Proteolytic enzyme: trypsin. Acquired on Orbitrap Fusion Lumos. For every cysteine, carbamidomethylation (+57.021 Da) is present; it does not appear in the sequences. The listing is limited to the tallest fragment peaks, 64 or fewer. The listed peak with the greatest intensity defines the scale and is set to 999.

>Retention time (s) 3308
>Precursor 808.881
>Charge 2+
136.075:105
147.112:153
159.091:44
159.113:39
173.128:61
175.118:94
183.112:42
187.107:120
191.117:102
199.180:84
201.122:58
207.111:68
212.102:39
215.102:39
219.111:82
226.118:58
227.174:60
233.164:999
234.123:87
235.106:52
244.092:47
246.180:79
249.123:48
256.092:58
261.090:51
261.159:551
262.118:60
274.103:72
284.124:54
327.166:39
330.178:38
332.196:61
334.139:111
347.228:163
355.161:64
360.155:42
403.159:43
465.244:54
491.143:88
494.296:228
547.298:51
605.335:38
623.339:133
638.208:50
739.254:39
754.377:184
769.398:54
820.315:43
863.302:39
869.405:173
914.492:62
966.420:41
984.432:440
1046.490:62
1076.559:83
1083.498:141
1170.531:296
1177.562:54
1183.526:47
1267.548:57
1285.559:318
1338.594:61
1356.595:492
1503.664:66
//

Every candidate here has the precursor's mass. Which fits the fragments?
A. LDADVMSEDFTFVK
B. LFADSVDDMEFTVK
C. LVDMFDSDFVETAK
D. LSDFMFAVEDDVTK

Choice B (LFADSVDDMEFTVK). Matched fragment ions of the b and y series: 4 for A, 15 for B, 3 for C and 4 for D.

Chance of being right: 99%
What each peak is: y(1) 147.11 | int(SV-CO) 159.11 | int(TV-CO) 173.13 | int(TV-H2O) 183.11 | int(SV) 187.11 | int(FA-CO) 191.12 | int(TV) 201.12 | int(VD) 215.10 | int(FA) 219.11 | a(2) 233.16 | y(2) 246.18 | int(FT) 249.12 | int(ADS-H2O) 256.09 | int(ME) 261.09 | b(2) 261.16 | int(ADS) 274.10 | b(3) 332.20 | int(FAD) 334.14 | y(3) 347.23 | int(DDME) 491.14 | y(4) 494.30 | y(5) 623.34 | y(6) 754.38 | y(7) 869.41 | y(8)-H2O 966.42 | y(8) 984.43 | y(9) 1083.50 | y(10) 1170.53 | y(11)-H2O 1267.55 | y(11) 1285.56 | y(12)-H2O 1338.59 | y(12) 1356.60 | y(13) 1503.66